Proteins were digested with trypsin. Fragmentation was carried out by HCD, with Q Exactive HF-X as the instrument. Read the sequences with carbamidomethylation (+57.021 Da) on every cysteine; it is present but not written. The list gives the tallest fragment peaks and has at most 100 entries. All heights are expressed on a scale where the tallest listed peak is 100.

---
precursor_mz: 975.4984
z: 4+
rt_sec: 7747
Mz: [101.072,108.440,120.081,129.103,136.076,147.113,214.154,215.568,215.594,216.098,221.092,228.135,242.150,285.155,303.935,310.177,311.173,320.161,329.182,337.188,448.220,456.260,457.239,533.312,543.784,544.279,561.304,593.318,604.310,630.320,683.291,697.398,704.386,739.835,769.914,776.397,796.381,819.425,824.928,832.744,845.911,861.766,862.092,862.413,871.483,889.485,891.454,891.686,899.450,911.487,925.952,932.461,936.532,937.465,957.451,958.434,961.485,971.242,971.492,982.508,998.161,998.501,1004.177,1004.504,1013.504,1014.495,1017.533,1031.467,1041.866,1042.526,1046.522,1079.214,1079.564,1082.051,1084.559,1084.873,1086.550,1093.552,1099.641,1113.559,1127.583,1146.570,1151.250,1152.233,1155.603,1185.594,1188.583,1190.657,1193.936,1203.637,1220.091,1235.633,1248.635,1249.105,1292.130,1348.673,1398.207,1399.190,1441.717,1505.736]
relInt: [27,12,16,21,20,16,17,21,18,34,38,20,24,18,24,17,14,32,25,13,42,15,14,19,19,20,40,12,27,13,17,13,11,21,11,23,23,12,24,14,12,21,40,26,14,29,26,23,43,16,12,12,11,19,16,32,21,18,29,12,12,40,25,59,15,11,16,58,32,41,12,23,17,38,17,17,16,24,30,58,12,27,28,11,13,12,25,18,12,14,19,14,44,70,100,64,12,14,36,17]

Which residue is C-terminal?
K, lysine.

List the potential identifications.
YGVQLSQIQSVISGFEAQLSDVRADIERQNQEYK
Assignment confidence: 99%

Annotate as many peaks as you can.
147.11  y1
310.18  y2
604.31  y9^2
824.93  y13^2
925.95  y15^2
982.51  y16^2
1046.52  y17^2
1082.05  y18^2
1146.57  y19^2
1220.09  y20^2
832.74  y21^3
1292.13  y22^2
861.77  y22^3
1348.67  y23^2
899.45  y23^3
1398.21  y24^2
932.46  y24^3
1441.72  y25^2
961.49  y25^3
1505.74  y26^2
1004.18  y26^3
1041.87  y27^3
1084.56  y28^3
1113.56  y29^3
1151.25  y30^3
1193.94  y31^3
221.09  b2
320.16  b3
448.22  b4
561.30  b5
776.40  b7
889.49  b8
1017.53  b9
1203.64  b11
129.10  y1-18
544.28  b5-17
630.32  b6-18
871.48  b8-18
1086.55  b10-18
533.31  a5
971.24  p-17^4
214.15  int(QL-28)
216.10  int(SQ)
228.14  int(VQ)
242.15  int(QL)
285.16  int(GVQ)
311.17  int(QLS-18)
329.18  int(QLS)
456.26  int(RADI)
457.24  int(QLSQ)
101.07  imm. Q
120.08  imm. F
136.08  imm. Y
971.49  p-17^4 isotope
1004.50  y26^3 isotope

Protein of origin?
Keratin, type I cytoskeletal 19 (Krt19, P19001), residues 334 to 367.

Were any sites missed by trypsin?
Missed sites: 2, after R23 and R28.